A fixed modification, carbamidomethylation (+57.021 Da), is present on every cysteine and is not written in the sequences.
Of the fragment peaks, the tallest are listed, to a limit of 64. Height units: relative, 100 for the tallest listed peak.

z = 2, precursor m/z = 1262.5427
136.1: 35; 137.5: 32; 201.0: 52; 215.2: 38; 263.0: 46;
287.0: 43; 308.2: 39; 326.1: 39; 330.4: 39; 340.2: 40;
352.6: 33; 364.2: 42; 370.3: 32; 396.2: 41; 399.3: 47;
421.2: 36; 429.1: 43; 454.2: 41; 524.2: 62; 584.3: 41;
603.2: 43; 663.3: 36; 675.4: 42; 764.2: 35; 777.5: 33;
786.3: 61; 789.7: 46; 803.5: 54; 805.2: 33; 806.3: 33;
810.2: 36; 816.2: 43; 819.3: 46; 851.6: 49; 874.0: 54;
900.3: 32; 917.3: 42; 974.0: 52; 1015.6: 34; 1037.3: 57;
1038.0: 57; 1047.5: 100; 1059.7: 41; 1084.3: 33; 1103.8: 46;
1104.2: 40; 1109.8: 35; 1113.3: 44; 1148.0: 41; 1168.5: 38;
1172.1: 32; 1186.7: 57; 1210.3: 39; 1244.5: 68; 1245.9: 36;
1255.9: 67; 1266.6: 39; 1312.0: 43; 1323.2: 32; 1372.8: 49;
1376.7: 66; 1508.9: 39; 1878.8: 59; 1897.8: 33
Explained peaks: 136.1 [Y immonium], 399.3 [y3], 663.3 [b6-NH3], 675.4 [y5], 806.3 [y14²⁺], 1047.5 [y9], 1210.3 [y10 or y21-H2O²⁺]
Putative peptide: SDNSLYSFDLATYGAEDEFDHK - 0.90
Monoisotopic mass: 2523.0714 Da; Precursor error: -0.2 ppm; Explained intensity: 12%; Backbone bonds with an ion: 4 of 21; Taxon: Trichodesmium erythraeum

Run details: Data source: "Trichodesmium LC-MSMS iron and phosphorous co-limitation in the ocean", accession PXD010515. The sample analysed here came from Trichodesmium erythraeum IMS101. Sample details: strain: IMS101. Digestion enzyme: trypsin. Which instrument? Orbitrap Fusion. Low-resolution MS/MS; allow 0.5 m/z on fragment masses.